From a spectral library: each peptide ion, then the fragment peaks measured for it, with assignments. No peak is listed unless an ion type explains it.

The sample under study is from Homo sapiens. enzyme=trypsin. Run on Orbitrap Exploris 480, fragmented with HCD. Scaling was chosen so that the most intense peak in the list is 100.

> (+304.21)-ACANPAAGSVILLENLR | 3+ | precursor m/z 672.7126
112.087 : 2 immonium R-17, 141.102 : 5 int PA-28, 158.093 : 5 y1-17, 169.097 : 6 int PA
175.119 : 17 y1, 186.087 : 2 int AN, 199.181 : 3 int IL-28, 216.098 : 2 int AGS
227.175 : 4 int IL, 240.134 : 5 int PAA, 271.177 : 3 y2-17, 288.202 : 2 y2
297.155 : 2 int PAAG, 305.215 : 7 whole tag, 376.252 : 4 b1, 385.220 : 3 y3-17
402.246 : 7 y3, 470.262 : 2 int LLEN, 479.261 : 9 b2, 531.289 : 6 y4
550.298 : 13 b3, 636.345 : 7 a4, 644.372 : 11 y5, 664.341 : 100 b4
757.456 : 16 y6, 870.540 : 18 y7, 969.609 : 5 y8, 1029.509 : 2 b9-18
1056.640 : 4 y9, 1113.662 : 12 y10, 1184.699 : 12 y11
Match confidence: confident